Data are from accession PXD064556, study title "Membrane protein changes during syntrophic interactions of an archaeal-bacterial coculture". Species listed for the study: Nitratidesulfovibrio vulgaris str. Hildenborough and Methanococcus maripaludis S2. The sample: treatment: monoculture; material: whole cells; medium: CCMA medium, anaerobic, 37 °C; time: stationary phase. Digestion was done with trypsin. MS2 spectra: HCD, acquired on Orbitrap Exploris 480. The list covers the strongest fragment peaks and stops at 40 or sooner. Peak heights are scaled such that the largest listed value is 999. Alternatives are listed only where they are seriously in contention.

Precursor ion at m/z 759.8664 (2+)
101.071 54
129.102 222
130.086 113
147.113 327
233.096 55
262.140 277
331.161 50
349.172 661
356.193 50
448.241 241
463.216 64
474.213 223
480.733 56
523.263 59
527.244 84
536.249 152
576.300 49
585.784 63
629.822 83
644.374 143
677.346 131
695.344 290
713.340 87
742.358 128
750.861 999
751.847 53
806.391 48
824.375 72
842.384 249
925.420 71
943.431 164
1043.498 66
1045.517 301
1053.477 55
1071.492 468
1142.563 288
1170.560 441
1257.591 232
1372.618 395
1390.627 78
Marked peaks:
- imm. Q, 101.071
- y1-H2O, 129.102
- y1-NH3, 130.086
- y1, 147.113
- a2, 233.096
- y2, 262.140
- y3-H2O, 331.161
- y3, 349.172
- y4, 448.241
- b9-H2O++, 463.216
- b4, 474.213
- y10++, 523.263
- b10-H2O++, 527.244
- b10++, 536.249
- y5, 576.300
- b11++, 585.784
- y12++, 629.822
- y6, 677.346
- y13++, 695.344
- b7, 713.340
- prec-H2O++, 750.861
- y7, 806.391
- b8-H2O, 824.375
- b8, 842.384
- b9-H2O, 925.420
- b9, 943.431
- a10, 1043.498
- y10, 1045.517
- b10-H2O, 1053.477
- b10, 1071.492
- a11, 1142.563
- b11, 1170.560
- b12, 1257.591
- b13, 1372.618
Assignment: EMGRPAAETQVSDK 99%
Mods: none
Intensity explained: 93%
Bond coverage: 10 of 13
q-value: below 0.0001
Species: Methanococcus maripaludis
Observed mass: 1517.718 Da